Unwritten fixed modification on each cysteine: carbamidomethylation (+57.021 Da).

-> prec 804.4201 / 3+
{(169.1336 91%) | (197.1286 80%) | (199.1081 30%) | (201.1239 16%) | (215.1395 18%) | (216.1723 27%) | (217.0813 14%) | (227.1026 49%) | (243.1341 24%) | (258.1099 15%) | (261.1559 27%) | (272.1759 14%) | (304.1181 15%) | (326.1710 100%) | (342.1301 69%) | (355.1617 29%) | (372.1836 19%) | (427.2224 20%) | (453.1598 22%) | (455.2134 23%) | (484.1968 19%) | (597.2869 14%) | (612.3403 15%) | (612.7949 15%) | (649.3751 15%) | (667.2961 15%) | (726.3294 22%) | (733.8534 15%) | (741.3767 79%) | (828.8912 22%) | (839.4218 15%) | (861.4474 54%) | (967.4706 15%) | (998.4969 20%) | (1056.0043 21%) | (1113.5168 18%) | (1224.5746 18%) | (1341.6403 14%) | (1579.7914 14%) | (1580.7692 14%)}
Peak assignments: 261.1559: y3 +GGK
Peptide: LADLIERDHLLLATMEAMNGGK, 50% / another sequence or form, 50%
Observed mass: 2410.238 Da

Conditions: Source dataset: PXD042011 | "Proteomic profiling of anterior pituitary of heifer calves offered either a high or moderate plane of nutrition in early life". Organism: Bos taurus. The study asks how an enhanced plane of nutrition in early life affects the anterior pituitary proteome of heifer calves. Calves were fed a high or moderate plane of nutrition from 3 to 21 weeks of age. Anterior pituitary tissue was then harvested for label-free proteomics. Recorded for this sample: material: anterior pituitary; time: 21 weeks of age. Enzyme used for proteolysis: trypsin. Instrument: Q Exactive HF, HCD.